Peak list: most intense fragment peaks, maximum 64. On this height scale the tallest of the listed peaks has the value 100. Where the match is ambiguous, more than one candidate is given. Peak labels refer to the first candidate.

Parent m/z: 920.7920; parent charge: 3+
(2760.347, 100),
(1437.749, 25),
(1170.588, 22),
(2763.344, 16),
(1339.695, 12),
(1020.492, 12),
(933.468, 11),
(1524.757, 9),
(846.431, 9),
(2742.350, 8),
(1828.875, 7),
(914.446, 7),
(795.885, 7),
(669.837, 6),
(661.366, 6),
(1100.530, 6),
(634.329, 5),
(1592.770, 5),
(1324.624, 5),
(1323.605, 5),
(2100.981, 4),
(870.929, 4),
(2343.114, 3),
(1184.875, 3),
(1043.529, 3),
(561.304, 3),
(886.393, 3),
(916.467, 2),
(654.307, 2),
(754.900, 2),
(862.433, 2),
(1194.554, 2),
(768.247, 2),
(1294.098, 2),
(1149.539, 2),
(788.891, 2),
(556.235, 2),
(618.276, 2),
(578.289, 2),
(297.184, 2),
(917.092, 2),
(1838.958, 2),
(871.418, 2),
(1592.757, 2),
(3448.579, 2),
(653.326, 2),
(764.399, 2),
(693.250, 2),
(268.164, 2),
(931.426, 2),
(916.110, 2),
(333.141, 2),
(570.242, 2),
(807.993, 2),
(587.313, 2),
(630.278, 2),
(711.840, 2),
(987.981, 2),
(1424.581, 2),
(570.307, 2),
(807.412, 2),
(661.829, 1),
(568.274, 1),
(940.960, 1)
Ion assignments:
b3-NH3: 268.164
y5: 561.304
b11++: 634.329
b12++: 669.837
y14++: 711.840
y16++: 795.885
y8: 846.431
b16++: 870.929
b17++: 914.446
y9: 933.468
y10: 1020.492
b21++: 1100.530
y11: 1149.539
b10: 1170.588
y13: 1323.605
b13: 1437.749
y18-H2O: 1828.875
b20: 2100.981
precursor: 2760.347
Peptide: KVGHYSLEQQPAVSSESSGEVGSLER, 90%
Calculated mass: 2759.3362 Da | Matched intensity: 63% | Bonds covered: 10 of 25 | Source protein: Leucine rich repeat containing 37A (Lrrc37a, B1AWG4) | Protein's organism: Mus musculus | Precursor neutral mass: 2759.354 Da | Residues the ladder does not order: K1-Q10, G19-E20, G22-R26

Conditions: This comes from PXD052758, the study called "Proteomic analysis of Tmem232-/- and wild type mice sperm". The material is from Mus musculus. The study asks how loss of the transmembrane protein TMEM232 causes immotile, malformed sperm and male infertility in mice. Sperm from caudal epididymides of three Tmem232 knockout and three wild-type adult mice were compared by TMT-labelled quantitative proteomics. The digestion used trypsin. For these measurements the instrument was timsTOF Pro. Peaks come from MaxQuant's processed lists, in which most multiply charged fragments are given as 1+.